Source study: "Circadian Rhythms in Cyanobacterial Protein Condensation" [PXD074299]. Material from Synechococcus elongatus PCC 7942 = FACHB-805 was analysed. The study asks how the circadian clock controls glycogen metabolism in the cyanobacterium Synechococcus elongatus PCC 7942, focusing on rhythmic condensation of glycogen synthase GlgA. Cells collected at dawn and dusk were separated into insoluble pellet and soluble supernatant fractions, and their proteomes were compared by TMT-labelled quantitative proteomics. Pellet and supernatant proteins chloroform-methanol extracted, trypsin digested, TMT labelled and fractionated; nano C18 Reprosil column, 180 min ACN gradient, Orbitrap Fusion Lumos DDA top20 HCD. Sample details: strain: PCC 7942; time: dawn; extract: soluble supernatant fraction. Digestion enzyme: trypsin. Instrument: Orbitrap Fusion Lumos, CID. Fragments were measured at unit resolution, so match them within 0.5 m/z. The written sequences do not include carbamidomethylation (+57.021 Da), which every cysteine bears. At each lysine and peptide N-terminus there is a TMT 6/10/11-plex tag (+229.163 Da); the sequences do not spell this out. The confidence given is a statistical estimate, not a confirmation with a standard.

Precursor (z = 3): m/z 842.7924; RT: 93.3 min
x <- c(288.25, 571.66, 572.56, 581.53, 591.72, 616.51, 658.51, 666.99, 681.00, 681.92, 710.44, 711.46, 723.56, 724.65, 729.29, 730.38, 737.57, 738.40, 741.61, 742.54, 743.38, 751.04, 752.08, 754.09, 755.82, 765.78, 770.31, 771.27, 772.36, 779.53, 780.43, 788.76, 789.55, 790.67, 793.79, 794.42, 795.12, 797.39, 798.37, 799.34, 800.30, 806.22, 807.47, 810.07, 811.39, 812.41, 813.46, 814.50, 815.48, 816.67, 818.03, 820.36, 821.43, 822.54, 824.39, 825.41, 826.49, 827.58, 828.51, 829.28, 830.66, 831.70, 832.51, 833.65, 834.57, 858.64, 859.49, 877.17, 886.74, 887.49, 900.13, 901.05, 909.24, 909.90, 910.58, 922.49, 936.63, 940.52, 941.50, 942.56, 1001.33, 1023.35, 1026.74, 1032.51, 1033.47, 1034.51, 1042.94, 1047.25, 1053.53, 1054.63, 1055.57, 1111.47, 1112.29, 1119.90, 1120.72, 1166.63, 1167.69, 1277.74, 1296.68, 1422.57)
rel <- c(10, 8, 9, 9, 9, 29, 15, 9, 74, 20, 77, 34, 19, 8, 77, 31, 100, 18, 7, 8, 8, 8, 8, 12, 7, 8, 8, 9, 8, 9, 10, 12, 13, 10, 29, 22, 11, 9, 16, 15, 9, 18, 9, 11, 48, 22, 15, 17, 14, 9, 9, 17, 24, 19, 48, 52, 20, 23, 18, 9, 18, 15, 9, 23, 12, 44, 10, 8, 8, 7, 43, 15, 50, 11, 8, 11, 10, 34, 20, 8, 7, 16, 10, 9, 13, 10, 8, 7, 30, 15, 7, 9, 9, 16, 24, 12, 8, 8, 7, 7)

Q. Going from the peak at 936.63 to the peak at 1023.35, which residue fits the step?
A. Gap of 86.72 observed, consistent with residue mass 87.03 for serine (S).

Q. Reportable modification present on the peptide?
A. None.

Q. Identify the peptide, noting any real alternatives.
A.
* WPLYFSHAEILETPPLDLR (confidence 99%)

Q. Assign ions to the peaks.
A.
- y(2), 288.25
- b(8)(2+), 616.51
- b(9)(2+), 681.00
- y(6), 710.44
- y(6) isotope, 711.46
- b(10)(2+), 737.57
- b(4), 789.55
- y(7)-NH3 or b(11)(2+), 794.42
- y(7), 811.39
- y(7) isotope, 812.41
- b(12)(2+), 858.64
- b(13)-H2O(2+), 900.13
- b(13)(2+), 909.24
- y(8)-H2O, 922.49
- b(5), 936.63
- y(8), 940.52
- y(8) isotope, 941.50
- b(6), 1023.35
- y(18)-H2O(2+), 1047.25
- y(9), 1053.53
- y(9) isotope, 1054.63
- y(10), 1166.63
- y(10) isotope, 1167.69
- y(11)-H2O, 1277.74

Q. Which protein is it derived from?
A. FAD dependent oxidoreductase domain-containing protein (Synpcc7942_2176, Q31L63), residues 202 to 220 (other genes whose proteins hold it: 1).

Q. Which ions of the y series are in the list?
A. y2, y6, y7, y8, y9 and y10.

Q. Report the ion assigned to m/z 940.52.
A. Identity of m/z 940.52: y(8) - the last 8 residues (ETPPLDLR), charge 1+.

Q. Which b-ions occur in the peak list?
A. b4, b5, b6, b8, b9, b10, b12 and b13.